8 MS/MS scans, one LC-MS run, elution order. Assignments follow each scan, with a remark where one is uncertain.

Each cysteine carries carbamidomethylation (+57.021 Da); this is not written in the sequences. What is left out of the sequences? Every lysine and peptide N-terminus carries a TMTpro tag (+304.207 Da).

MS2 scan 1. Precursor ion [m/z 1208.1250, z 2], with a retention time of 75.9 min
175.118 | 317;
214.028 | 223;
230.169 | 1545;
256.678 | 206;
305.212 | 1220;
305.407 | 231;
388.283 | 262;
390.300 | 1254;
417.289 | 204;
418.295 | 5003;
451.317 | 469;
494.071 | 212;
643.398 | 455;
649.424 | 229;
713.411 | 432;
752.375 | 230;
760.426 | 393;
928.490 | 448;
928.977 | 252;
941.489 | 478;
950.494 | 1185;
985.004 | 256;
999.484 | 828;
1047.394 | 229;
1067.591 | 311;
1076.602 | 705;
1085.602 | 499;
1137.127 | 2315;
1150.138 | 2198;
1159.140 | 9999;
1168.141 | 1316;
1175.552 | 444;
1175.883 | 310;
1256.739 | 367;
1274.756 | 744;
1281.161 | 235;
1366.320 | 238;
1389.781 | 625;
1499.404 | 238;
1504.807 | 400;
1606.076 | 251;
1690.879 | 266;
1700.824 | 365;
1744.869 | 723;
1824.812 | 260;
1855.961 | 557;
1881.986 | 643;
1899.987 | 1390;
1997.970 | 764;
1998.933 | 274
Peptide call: LPQTS[Phospho]DDEKKDF
Confidence: leaning, 70%
Competing matches: LPQT[Phospho]SDDEKKDF (doubtful, 25%)
Measured neutral mass: 2414.235 Da
Explained peaks for the first candidate: 305.21: intact tag; 390.30: a1; 418.30: b1; 713.41: y3; 950.49: y11-H3PO4^2; 999.48: y11^2; 1076.60: b11-H3PO4^2; 1159.14: p-H3PO4^2; 1256.74: y5-H2O; 1274.76: y5; 1389.78: y6; 1504.81: y7; 1899.99: y11-H3PO4; 1997.97: y11

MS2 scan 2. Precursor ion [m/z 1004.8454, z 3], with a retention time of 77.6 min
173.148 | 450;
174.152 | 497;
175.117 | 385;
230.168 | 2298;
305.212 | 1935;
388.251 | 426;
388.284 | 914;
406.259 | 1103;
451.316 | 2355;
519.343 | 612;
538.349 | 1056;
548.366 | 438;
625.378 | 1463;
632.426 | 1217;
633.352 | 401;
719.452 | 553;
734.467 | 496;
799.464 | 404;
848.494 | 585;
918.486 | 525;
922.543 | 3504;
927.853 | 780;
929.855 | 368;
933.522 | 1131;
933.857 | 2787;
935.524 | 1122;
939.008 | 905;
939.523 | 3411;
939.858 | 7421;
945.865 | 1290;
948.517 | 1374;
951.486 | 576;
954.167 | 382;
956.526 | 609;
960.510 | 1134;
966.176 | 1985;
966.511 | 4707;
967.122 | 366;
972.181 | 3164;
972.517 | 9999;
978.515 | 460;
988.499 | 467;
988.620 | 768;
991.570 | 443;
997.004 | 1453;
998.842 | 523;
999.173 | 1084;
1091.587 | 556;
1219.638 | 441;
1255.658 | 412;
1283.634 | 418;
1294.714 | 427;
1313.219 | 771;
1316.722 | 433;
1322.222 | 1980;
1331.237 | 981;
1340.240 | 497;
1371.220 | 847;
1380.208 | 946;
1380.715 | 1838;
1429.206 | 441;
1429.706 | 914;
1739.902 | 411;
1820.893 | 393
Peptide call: TLLSESSS[Phospho]QSSKS[Phospho]PSLSSK
Confidence: tentative, 40%
Competing matches: TLLSESS[Phospho]SQSSKS[Phospho]PSLSSK (tentative, 40%)
Measured neutral mass: 3011.514 Da
Explained peaks for the first candidate: 305.21: intact tag; 406.26: b1; 451.32: y1; 519.34: b2; 538.35: y2; 625.38: y3; 632.43: b3; 719.45: b4; 799.46: y10-H3PO4^2; 848.49: b5; 922.54: y6; 935.52: b6; 972.18: p-H3PO4^3; 972.52: p-H3PO4^3 M+1; 991.57: y7-H3PO4; 997.00: b13-H3PO4^2; 998.84: p-H2O^3; 999.17: p-NH3^3; 1091.59: b8-H3PO4; 1219.64: b9-H3PO4

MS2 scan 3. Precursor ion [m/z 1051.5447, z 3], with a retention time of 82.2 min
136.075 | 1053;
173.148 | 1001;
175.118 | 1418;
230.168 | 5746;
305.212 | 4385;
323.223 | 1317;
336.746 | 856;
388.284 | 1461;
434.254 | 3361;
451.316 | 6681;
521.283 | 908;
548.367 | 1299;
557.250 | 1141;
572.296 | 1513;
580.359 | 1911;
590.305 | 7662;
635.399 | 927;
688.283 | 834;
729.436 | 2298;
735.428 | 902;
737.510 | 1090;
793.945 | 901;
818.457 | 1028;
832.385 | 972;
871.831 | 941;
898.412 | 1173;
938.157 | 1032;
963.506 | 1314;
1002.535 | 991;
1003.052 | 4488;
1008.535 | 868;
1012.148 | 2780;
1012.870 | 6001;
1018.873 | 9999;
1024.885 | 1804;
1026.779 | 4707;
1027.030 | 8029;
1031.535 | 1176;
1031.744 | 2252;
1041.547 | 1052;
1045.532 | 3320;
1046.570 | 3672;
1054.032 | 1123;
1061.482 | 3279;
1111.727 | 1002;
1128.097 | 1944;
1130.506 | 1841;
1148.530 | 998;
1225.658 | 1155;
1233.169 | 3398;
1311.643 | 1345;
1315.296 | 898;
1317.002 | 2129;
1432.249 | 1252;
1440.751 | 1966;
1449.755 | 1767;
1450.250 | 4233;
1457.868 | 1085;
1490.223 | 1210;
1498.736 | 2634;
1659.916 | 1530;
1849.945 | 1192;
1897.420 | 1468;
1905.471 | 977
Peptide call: ESS[Phospho]PLYSPTFSDSTSAVKEK
Confidence: confident, 98%
PTMs: phosphorylation on S3
Calculated monoisotopic mass: 3151.6148 Da
Measured neutral mass: 3151.612 Da
Order not shown by the fragments: P4-L5, P8-F10, S11-D12, S13-T14, S15-A16, V17-K18
Explained peaks: 136.08: imm(Y); 305.21: intact tag; 434.25: b1; 451.32: y1; 521.28: b2; 580.36: y2; 590.31: b3-H3PO4; 635.40: y6^2; 688.28: b3; 729.44: y8^2; 898.41: b5; 963.51: b6-H3PO4; 1003.05: y13^2; 1018.87: p-H3PO4^3; 1045.53: p-H2O^3; 1046.57: y14^2; 1061.48: b6; 1111.73: y4; 1128.10: y15^2; 1130.51: b7-H2O; 1233.17: y17^2; 1457.87: y8; 1659.92: y10

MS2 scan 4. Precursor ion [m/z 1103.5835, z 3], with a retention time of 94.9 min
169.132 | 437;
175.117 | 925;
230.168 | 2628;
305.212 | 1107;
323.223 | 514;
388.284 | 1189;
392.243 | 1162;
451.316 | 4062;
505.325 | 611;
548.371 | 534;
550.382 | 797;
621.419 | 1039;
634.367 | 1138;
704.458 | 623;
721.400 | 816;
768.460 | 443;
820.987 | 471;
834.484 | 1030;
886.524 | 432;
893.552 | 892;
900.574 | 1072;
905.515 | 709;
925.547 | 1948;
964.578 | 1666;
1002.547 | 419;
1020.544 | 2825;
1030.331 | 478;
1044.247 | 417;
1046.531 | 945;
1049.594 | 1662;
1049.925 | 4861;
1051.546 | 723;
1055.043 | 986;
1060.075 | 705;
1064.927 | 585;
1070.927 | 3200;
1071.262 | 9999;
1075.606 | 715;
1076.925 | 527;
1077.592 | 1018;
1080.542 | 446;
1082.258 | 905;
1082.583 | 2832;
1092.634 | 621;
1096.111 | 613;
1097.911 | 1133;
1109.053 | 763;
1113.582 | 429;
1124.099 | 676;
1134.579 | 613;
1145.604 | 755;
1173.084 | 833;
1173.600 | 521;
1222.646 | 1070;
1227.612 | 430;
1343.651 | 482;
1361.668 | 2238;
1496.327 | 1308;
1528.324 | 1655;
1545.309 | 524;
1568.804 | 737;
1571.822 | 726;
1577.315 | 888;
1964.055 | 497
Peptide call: SLESLADGGSAS[Phospho]PIKDQPVM[Oxidation]AVK
Confidence: fairly confident, 85%
Competing matches: SLESLADGGS[Phospho]ASPIKDQPVM[Oxidation]AVK (doubtful, 15%)
PTMs: phosphorylation on S12 and oxidation on M20
Calculated monoisotopic mass: 3307.7556 Da
Measured neutral mass: 3307.729 Da
Order not shown by the fragments: S10-S12, P13-K15, P18-V19
Explained peaks for the first candidate: 305.21: intact tag; 392.24: b1; 451.32: y1; 505.33: b2; 550.38: y2; 621.42: y3; 634.37: b3; 704.46: y4-CH4SO; 721.40: b4; 768.46: y4; 834.48: b5; 886.52: internal PIKDQ; 893.55: y11-CH4SO^2; 900.57: y6-CH4SO; 905.52: b6; 925.55: y11^2; 964.58: y6; 1002.55: b7-H2O; 1020.54: b7; 1051.55: b15^2; 1060.08: b16-H3PO4^2; 1070.93: p-H3PO4^3; 1071.26: p-H3PO4^3 M+1; 1075.61: y7-NH3; 1092.63: y7; 1096.11: y16-H3PO4^2; 1097.91: p-NH3^3; 1109.05: b16^2; 1124.10: b17-H3PO4^2; 1134.58: b9; 1173.08: b17^2; 1361.67: b12-H3PO4; 1571.82: b14-H3PO4

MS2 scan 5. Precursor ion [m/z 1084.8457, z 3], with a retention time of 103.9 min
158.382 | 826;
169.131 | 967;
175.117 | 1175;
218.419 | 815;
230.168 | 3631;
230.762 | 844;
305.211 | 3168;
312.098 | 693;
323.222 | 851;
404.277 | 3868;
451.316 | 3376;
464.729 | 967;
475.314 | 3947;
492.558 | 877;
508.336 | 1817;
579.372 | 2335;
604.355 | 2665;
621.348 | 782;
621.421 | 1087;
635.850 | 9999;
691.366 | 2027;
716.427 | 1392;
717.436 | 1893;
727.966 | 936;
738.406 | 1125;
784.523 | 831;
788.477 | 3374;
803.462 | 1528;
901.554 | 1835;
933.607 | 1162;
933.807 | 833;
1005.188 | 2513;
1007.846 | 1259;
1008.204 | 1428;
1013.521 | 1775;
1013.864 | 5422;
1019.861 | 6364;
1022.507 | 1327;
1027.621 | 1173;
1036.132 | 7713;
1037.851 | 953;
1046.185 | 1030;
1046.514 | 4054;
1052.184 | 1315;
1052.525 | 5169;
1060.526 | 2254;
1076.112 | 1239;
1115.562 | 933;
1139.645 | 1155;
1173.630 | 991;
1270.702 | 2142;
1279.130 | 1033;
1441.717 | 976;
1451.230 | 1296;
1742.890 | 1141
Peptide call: VAELALS[Phospho]LS[Phospho]STSDDEPPSSVSHGAK
Confidence: doubtful, 20%
Competing matches: VAELALS[Phospho]LSS[Phospho]TSDDEPPSSVSHGAK (doubtful, 20%); VAELALS[Phospho]LSSTS[Phospho]DDEPPSSVSHGAK (doubtful, 20%); VAELALS[Phospho]LSST[Phospho]SDDEPPSSVSHGAK (doubtful, 5%)
Measured neutral mass: 3251.515 Da
Explained peaks for the first candidate: 305.21: intact tag; 404.28: b1; 451.32: y1; 475.31: b2; 579.37: y3; 604.36: b3; 635.85: y10^2; 691.37: y11-H2O^2; 716.43: y4; 717.44: b4; 788.48: b5; 803.46: y5; 901.55: b6; 1052.18: p-H3PO4^3; 1173.63: y9; 1270.70: y10

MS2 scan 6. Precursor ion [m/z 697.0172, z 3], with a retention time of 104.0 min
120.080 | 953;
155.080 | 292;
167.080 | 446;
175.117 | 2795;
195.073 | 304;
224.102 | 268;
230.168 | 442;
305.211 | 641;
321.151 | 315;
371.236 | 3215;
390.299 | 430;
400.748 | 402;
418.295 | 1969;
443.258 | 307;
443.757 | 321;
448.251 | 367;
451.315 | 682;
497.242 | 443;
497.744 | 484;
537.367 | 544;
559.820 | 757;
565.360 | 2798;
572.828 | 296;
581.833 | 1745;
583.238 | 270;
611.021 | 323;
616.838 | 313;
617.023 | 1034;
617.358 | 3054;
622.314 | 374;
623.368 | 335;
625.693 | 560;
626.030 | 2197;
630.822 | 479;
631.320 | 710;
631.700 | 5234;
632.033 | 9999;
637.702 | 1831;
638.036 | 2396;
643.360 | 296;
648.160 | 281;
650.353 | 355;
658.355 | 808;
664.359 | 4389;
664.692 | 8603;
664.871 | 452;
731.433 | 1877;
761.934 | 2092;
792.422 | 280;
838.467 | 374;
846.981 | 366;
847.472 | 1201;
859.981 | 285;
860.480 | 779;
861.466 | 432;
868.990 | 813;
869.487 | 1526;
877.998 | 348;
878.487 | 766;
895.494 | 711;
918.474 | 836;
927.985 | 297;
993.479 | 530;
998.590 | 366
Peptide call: LFPS[Phospho]PGLPTRTS[Phospho]PVR
Confidence: leaning, 75%
Competing matches: LFPS[Phospho]PGLPT[Phospho]RTSPVR (doubtful, 5%); LFPS[Phospho]PGLPTRT[Phospho]SPVR (doubtful, 5%)
Measured neutral mass: 2088.030 Da
Explained peaks for the first candidate: 120.08: imm(F); 175.12: y1; 305.21: intact tag; 371.24: y3; 390.30: a1; 418.30: b1; 448.25: y8-H3PO4^2; 497.24: y8^2; 497.74: y8^2 M+1; 537.37: a2; 565.36: b2; 581.83: y11-H3PO4^2; 622.31: y11-NH3^2; 630.82: y11^2; 631.32: y11^2 M+1; 664.36: p-H3PO4^3; 664.69: p-H3PO4^3 M+1; 731.43: b4-H3PO4; 895.49: y8-H3PO4; 993.48: y8; 998.59: b7-H3PO4

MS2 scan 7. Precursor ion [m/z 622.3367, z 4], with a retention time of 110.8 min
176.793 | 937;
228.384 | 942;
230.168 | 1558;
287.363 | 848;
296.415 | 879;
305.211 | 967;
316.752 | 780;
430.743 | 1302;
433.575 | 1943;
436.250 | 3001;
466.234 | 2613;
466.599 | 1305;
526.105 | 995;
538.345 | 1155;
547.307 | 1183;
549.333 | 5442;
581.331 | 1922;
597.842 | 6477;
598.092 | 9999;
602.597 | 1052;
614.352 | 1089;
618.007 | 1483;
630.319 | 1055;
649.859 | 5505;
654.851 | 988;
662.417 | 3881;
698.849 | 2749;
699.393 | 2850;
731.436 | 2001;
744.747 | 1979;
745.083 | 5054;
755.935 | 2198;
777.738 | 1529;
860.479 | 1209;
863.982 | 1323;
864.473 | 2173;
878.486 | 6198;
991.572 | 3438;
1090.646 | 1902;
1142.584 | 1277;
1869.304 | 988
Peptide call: MIISELVHNNLRGS[Phospho]SK
Confidence: fairly confident, 90%
Competing matches: MIISELVHNNLRGSS[Phospho]K (doubtful, 10%)
PTMs: phosphorylation on S14
Calculated monoisotopic mass: 2485.3373 Da
Measured neutral mass: 2485.318 Da
Order not shown by the fragments: S4-E5, N9-S14, S15-K16
Explained peaks for the first candidate: 305.21: intact tag; 436.25: b1; 466.23: y9^3; 538.35: y2; 549.33: b2; 581.33: y8-H3PO4^2; 597.84: p-H3PO4^4; 598.09: p-H3PO4^4 M+1; 614.35: b8^2; 630.32: y8^2; 649.86: y9-H3PO4^2; 662.42: b3; 698.85: y9^2; 699.39: y10-H3PO4^2; 731.44: b4-H2O; 755.94: y11-H3PO4^2; 860.48: b5-H2O; 878.49: b5; 991.57: b6; 1090.65: b7

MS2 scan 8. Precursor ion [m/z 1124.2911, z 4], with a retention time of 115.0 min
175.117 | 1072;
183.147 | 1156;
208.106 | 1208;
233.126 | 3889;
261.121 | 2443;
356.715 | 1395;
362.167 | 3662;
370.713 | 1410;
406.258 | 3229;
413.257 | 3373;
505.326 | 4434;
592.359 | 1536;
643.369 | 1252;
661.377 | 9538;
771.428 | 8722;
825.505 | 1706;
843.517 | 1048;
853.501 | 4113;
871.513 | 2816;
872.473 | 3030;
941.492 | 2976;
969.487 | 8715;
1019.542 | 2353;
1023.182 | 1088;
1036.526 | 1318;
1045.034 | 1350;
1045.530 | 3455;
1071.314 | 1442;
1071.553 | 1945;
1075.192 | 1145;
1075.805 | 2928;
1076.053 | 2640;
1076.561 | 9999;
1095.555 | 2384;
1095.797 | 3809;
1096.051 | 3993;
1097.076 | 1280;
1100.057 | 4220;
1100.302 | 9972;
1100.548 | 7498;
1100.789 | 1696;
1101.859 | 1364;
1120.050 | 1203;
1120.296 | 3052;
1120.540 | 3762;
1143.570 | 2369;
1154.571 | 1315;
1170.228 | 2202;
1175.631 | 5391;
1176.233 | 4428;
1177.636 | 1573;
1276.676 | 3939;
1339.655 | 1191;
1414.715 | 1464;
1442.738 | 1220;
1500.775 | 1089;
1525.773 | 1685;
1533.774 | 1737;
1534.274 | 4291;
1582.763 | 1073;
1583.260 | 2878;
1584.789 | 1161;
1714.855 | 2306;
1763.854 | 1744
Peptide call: TVSS[Phospho]PIPYTPSPSSSRPIS[Phospho]PGLSYASHTVGFTPPTSLTR
Confidence: tentative, 40%
Competing matches: TVSS[Phospho]PIPYTPS[Phospho]PSSSRPISPGLSYASHTVGFTPPTSLTR (doubtful, 25%); TVSS[Phospho]PIPYTPSPS[Phospho]SSRPISPGLSYASHTVGFTPPTSLTR (doubtful, 5%); TVSS[Phospho]PIPYTPSPSSS[Phospho]RPISPGLSYASHTVGFTPPTSLTR (doubtful, 5%)
Measured neutral mass: 4493.135 Da
Explained peaks for the first candidate: 175.12: y1; 233.13: internal PY-CO; 261.12: internal PY; 362.17: internal PYT; 406.26: b1; 505.33: b2; 592.36: b3; 661.38: b4-H3PO4; 771.43: y7; 871.51: b6-H3PO4; 872.47: y8; 941.49: a6; 969.49: b6; 1019.54: y9; 1036.53: y20-NH3^2; 1045.03: y20^2; 1076.56: y10; 1120.05: b18^2; 1154.57: b19-H3PO4^2; 1175.63: y11; 1276.68: y12; 1500.78: y14; 1533.77: y30-H3PO4^2; 1534.27: y30-H3PO4^2 M+1; 1582.76: y30^2; 1583.26: y30^2 M+1

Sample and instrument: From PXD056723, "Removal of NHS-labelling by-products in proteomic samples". The study's record names Homo sapiens and Bos taurus. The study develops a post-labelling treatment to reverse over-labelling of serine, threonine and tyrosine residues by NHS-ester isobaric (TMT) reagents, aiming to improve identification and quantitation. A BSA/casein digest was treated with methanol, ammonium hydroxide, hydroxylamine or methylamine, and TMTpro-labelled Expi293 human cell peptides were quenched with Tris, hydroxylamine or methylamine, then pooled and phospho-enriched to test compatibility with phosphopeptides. Cleaved with trypsin. Fragmentation by HCD; spectra measured on Orbitrap Ascend.